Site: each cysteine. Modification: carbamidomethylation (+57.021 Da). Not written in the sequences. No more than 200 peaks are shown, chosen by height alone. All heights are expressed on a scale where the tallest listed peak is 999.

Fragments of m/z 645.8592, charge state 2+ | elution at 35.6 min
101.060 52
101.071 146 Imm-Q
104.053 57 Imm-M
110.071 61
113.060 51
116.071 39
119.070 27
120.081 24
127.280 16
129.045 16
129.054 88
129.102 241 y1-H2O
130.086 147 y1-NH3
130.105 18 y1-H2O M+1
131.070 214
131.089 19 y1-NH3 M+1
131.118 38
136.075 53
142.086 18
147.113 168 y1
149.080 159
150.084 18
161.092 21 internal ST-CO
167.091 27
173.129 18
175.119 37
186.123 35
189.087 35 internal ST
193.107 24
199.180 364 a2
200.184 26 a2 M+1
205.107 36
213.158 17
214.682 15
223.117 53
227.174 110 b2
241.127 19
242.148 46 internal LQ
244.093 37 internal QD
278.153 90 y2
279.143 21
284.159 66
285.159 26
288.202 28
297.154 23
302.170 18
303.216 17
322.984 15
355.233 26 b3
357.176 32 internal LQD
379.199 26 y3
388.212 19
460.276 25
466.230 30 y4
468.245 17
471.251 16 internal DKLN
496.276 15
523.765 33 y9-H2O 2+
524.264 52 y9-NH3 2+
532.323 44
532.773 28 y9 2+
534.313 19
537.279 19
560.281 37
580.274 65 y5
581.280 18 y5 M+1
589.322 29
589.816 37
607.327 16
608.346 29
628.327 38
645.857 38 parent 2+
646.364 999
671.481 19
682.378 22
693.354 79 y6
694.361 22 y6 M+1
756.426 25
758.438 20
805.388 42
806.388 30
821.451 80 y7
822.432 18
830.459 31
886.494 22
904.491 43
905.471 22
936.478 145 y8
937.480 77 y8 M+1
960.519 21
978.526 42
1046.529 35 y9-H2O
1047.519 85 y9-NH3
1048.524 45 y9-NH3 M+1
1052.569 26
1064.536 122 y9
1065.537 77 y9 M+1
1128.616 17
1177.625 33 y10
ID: ILQDKLNSTMK
Confidence in the match: firm
Molecular formula: C55H99N15O18S
Theoretical neutral mass: 1289.7013 Da
Bond coverage: 10 of 10
Source protein: Inositol 1,4,5-trisphosphate-gated calcium channel ITPR3 (ITPR3, Q14573)
Position in protein: 2624-2634
Organism: Homo sapiens
Observed mass: 1289.704 Da

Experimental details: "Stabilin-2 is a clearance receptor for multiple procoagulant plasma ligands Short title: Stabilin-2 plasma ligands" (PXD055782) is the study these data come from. The analysed material came from Homo sapiens. Recorded for this sample: material: cultured cells incubated with human plasma; treatment: human plasma and biotin (TurboID proximity labeling); extract: streptavidin pull-down of biotinylated proteins. The protein sample was treated with trypsin for digestion. MS2 spectra: HCD, acquired on Q Exactive.